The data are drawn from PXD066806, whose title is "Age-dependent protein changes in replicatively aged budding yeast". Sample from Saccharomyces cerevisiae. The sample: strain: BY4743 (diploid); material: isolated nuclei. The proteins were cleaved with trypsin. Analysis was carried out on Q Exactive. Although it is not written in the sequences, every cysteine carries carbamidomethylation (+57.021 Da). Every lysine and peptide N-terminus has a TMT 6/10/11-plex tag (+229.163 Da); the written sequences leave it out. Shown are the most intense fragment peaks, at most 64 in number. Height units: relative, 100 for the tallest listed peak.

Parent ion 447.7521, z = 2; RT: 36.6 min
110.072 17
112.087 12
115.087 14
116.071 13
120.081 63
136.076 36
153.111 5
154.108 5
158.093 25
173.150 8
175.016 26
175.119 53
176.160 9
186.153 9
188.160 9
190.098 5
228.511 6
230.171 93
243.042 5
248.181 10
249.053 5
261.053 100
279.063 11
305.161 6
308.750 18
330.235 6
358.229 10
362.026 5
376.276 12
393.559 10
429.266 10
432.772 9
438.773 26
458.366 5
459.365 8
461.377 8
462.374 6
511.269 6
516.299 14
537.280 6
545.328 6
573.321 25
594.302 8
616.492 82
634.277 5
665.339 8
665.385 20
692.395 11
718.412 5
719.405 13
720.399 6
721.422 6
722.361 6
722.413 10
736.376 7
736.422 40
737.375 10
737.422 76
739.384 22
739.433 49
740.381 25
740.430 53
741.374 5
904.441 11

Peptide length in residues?
A total of 7 residues.

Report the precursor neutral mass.
893.490 Da = 2 × (m/z − 1.00728).

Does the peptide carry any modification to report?
No.

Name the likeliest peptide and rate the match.
1. GAASGFR, good

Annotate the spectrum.
112.087 immonium R-NH3; 120.081 immonium F; 158.093 y1-NH3; 175.119 y1; 230.171 tag ion; 305.161 y2-NH3; 330.235 a2; 358.229 b2; 429.266 b3; 516.299 b4; 537.280 y5; 545.328 a5; 573.321 b5